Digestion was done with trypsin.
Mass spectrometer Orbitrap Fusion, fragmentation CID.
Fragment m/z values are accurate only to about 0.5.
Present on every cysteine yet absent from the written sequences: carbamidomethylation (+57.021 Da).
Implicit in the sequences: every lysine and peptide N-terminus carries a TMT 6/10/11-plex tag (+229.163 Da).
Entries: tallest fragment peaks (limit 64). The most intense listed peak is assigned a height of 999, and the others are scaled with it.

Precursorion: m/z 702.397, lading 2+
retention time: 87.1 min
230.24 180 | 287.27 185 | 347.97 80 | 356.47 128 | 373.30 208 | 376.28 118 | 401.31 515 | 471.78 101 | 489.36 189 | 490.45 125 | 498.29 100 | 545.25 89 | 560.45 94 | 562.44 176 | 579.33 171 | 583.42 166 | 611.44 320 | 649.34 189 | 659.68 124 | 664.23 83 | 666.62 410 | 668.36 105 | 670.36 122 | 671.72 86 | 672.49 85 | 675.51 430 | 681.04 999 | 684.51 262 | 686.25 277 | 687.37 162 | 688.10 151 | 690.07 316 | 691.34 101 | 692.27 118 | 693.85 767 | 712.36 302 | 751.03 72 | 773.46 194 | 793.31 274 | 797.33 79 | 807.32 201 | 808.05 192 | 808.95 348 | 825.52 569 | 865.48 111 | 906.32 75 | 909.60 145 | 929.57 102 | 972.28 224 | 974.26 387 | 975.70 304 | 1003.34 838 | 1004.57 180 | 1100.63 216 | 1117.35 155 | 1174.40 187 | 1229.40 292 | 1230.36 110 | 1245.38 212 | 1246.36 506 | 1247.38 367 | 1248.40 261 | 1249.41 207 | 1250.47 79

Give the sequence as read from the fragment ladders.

Converting the precursor at m/z 702.397 (2+) to neutral mass gives 1402.779 Da.

y ions in order from the C-terminus, measured from water plus a proton (19.018):
y 579.33: +560.31 = residues not identified by this step
y 692.27: +112.94 = L/I
y 793.31: +101.04 = T
y 906.32: +113.01 = L/I
y 1003.34: +97.02 = P
y 1117.35: +114.01 = N
Spacing between the final y ion and MH+: 286.44 = G with the terminal +229.16

b ladder as read from the N-terminus, with a proton (1.007) as the base:
b1 287.27: +286.26 = G with the terminal +229.16
b2 401.31: +114.04 = N
b3 498.29: +96.98 = P
b4 611.44: +113.15 = L/I
b5 712.36: +100.92 = T
b6 825.52: +113.16 = L/I
b8 1100.63: +275.11 = a gap that fits C(+57.02) + D, or F + Q, or M(+15.99) + Q (order open)
Remainder from the last b ion to MH+ minus water: 285.15 = a gap that fits E + R, or V + W (order open)

These steps get as far as GNPLTL<275.11><285.15>, leaving the gaps open. Any L could be I.

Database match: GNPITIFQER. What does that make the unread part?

FQ weighs 275.127, for the gap of 275.11.
ER weighs 285.144, for the gap of 285.15.
Whole peptide: calculated 1402.777 Da, measured 1402.779.

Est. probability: 99%
Marked peaks: y_4 579.33, y_5 692.27, y_6 793.31, y_7 906.32, y_8 1003.34, y_9 1117.35, b_1 287.27, b_2 401.31, b_3 498.29, b_4 611.44, b_5 712.36, b_6 825.52, b_8 1100.63, b_6-18 807.32, a_2 373.30, a_4 583.42, a_6 797.33